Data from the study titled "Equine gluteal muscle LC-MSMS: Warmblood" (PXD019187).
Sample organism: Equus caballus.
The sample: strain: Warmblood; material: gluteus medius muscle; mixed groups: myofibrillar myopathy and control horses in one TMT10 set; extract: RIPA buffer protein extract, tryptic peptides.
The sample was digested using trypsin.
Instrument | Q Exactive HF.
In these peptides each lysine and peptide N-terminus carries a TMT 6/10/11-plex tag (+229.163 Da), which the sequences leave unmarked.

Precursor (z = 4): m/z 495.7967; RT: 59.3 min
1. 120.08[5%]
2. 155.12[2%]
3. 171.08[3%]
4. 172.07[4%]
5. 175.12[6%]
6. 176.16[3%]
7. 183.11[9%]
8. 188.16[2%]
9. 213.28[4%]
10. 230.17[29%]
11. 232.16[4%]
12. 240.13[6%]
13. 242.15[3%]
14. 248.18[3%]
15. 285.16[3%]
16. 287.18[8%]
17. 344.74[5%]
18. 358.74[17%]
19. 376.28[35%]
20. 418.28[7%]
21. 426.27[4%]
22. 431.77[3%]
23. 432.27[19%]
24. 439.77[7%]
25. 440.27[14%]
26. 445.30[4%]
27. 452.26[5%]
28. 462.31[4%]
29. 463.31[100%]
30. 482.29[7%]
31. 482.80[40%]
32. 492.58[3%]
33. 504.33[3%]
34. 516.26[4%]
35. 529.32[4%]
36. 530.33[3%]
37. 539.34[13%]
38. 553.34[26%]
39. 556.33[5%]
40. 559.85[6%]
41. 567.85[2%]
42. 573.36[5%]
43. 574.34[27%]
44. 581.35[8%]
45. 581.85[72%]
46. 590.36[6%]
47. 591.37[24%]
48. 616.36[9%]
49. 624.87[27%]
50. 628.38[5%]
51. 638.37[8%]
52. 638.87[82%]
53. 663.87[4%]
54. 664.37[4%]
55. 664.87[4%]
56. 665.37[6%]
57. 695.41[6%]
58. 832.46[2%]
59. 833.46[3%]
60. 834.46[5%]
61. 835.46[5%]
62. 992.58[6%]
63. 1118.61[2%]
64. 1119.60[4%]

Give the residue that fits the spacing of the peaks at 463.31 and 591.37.
Delta = 128.06; match: glutamine (Q) (residue mass 128.06).

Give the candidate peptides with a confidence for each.
- KEFEIGNLQSK - 99%

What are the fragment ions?
376.28 y1+
463.31 y2+
232.16 y2++
591.37 y3+
358.74 b2++
432.27 b3++
992.58 b4+
553.34 b5++
581.85 b6++
638.87 b7++
695.41 b8++
445.30 y2-H2O+
573.36 y3-H2O+
574.34 y3-NH3+
287.18 y3-H2O++
172.07 int(GN)
242.15 int(LQ)
285.16 int(IGN)
120.08 imm. F
230.17 intact tag

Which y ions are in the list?
y1, y2 and y3.